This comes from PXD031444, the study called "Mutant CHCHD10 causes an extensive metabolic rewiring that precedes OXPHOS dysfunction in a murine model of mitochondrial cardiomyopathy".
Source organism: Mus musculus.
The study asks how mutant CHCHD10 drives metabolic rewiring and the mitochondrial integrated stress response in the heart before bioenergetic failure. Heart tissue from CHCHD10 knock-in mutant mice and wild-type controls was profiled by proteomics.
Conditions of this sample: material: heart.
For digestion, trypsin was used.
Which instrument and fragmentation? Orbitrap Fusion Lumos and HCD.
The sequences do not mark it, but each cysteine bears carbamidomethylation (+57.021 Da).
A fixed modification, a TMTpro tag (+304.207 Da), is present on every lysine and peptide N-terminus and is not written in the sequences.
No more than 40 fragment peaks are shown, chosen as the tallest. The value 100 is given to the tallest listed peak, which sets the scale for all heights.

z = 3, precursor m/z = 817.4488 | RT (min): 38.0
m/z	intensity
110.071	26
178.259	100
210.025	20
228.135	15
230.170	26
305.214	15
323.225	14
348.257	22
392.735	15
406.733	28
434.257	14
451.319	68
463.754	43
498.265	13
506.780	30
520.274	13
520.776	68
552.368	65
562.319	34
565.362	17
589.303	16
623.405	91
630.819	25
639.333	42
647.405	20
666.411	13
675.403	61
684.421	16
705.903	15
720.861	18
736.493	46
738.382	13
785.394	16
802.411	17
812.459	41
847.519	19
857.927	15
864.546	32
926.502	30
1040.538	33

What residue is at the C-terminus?
Lysine (K)

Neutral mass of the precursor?
The expression (m/z − 1.00728) × 3 evaluates to 2449.325 Da.

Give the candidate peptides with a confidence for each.
1) EQIHNNPGTYQQLATK	0.99

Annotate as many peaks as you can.
110.071 is H immonium, 305.214 is cleaved tag, 406.733 is b4²⁺, 434.257 is b1, 451.319 is y1, 463.754 is b5²⁺, 520.776 is b6²⁺, 552.368 is y2, 562.319 is b2, 589.303 is b8-NH3²⁺, 623.405 is y3, 639.333 is b9-H2O²⁺, 647.405 is a3, 675.403 is b3, 705.903 is y10²⁺, 720.861 is b10-H2O²⁺, 736.493 is y4, 812.459 is b4, 847.519 is y5-NH3, 857.927 is b12²⁺, 864.546 is y5, 926.502 is b5, 1040.538 is b6

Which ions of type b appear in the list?
b1, b2, b3, b4, b5, b6 and b12.

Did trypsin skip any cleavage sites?
No, none.